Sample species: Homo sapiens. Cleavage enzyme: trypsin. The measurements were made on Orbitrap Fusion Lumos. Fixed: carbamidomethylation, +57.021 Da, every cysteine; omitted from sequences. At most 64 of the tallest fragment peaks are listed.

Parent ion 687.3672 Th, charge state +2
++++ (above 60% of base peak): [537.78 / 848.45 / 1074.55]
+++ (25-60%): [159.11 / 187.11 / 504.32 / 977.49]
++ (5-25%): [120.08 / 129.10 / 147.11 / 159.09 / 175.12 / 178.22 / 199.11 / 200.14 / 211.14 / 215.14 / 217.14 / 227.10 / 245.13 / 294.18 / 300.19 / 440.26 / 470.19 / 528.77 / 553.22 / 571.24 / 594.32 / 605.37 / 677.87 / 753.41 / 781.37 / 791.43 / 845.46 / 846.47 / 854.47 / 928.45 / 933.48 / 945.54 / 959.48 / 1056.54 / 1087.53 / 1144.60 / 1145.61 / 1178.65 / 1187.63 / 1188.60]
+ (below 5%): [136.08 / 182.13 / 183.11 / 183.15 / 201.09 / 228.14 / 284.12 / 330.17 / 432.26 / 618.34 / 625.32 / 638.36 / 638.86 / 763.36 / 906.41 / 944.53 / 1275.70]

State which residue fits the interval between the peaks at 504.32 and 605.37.
The distance between the peaks is 101.05, which fits the residue mass of threonine (T), 101.05.

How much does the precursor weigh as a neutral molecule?
Neutral mass = 2 × (m/z − 1.00728) = 1372.720 Da.

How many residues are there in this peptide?
Its length is 13 residues.

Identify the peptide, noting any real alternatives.
SVLPEGGETPLFK
Confidence: 0.99

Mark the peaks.
120.08 immonium F; 129.10 y(1)-H2O; 147.11 y(1); 159.11 a(2); 183.15 int. LP-CO; 187.11 b(2); 199.11 int. TP; 211.14 int. LP; 227.10 int. PE; 284.12 int. PEG; 294.18 y(2); 300.19 b(3); 470.19 int. PEGGE; 504.32 y(4); 528.77 y(10)-H2O++; 537.78 y(10)++; 571.24 int. PEGGET; 594.32 y(11)++; 605.37 y(5); 791.43 y(7); 848.45 y(8); 959.48 y(9)-H2O; 977.49 y(9); 1056.54 y(10)-H2O; 1074.55 y(10); 1187.63 y(11)

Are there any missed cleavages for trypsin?
No.